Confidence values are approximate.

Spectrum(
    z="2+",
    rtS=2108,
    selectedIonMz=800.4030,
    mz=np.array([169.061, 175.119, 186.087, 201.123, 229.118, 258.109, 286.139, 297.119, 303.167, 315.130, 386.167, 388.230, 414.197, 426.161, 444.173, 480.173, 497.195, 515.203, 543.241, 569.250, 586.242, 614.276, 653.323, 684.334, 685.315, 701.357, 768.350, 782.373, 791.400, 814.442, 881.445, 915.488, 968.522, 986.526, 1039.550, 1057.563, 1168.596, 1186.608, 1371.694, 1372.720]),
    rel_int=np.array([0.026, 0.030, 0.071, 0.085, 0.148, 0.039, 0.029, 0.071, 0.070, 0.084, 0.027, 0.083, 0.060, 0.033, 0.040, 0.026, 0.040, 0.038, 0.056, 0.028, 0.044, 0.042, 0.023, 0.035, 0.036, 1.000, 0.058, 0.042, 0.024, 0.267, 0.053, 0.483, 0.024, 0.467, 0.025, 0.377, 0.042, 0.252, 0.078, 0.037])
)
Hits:
* VEGQEAATLPSEGGVR	99%
Modifications: none
Formula: C66H110N20O26
Calculated monoisotopic mass: 1598.7900 Da
Precursor mass error: +0.9 ppm
Explained intensity: 90%
Bond coverage: 10 of 15
Source protein: CD2 antigen cytoplasmic tail-binding protein 2 (CD2BP2, O95400)
Taxon: Homo sapiens
Identified fragments:
| m/z | ion |
|---|---|
| 175.12 | y1 |
| 186.09 | internal-GQ |
| 201.12 | a2 |
| 229.12 | b2 |
| 258.11 | internal-QE |
| 286.14 | b3 |
| 297.12 | internal-EGQ-H2O |
| 315.13 | internal-EGQ |
| 386.17 | internal-GQEA |
| 388.23 | y4 |
| 414.20 | b4 |
| 444.17 | internal-EGQE |
| 543.24 | b5 |
| 614.28 | b6 |
| 684.33 | y7-NH3 |
| 685.32 | b7 |
| 701.36 | y7 |
| 768.35 | b8-H2O |
| 791.40 | precursor-H2O^2 |
| 814.44 | y8 |
| 915.49 | y9 |
| 968.52 | y10-H2O |
| 986.53 | y10 |
| 1039.55 | y11-H2O |
| 1057.56 | y11 |
| 1168.60 | y12-H2O |
| 1186.61 | y12 |
| 1371.69 | y14 |

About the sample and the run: Sampled organism(s): Homo sapiens. Frag. method: HCD.